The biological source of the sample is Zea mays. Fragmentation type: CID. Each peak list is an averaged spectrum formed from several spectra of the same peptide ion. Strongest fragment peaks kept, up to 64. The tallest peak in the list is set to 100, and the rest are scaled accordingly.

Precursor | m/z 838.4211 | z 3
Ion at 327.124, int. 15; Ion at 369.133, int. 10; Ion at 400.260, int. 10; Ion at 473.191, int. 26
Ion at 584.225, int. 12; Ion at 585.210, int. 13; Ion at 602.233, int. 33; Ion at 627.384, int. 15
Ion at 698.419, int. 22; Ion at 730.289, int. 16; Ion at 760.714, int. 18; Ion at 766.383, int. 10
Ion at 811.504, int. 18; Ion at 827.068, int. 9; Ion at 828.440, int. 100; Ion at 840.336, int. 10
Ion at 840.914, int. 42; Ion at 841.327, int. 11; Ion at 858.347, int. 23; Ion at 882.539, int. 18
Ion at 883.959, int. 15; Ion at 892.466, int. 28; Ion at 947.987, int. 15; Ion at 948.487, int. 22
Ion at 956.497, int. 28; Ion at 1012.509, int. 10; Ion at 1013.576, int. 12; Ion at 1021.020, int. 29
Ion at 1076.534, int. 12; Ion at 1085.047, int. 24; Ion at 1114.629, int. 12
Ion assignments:
- 400.260: y(3) +KPR
- 627.384: y(5) +NL
- 698.419: y(6) +A
- 811.504: y(7) +L
- 882.539: y(8) +A
- 1013.576: y(9) +M
- 1114.629: y(10) +T
- 828.440: y(15) 2+
- 892.466: y(16) 2+ +Q
- 956.497: y(17) 2+ +Q
- 1021.020: y(18) 2+ +E
- 1085.047: y(19) 2+ +Q
- 766.383: y(20) 3+ +Q
- 473.191: b(4)
- 602.233: b(5) +E
- 730.289: b(6) +Q
- 858.347: b(7) +Q
- 883.959: y(16)-NH3 2+
- 947.987: y(17)-NH3 2+
- 1012.509: y(18)-NH3 2+
- 1076.534: y(19)-NH3 2+
- 327.124: b(3)-H2O
- 584.225: b(5)-H2O
- 585.210: b(5)-NH3
- 840.336: b(7)-H2O
- 841.327: b(7)-NH3
- 948.487: y(17)-NH3 2+ isotope
Putative IDs:
1) DTQQEQQPMLAETMALANLKPR - confident
PTMs: none | Molecular formula: C105H177N31O36S2 | Theoretical neutral mass: 2512.2414 Da | Share of listed intensity explained: 88% | Backbone bonds with an ion: 13 of 21 | Order not shown by the fragments: D1-T2, P8-E12, N18-L19, K20-R22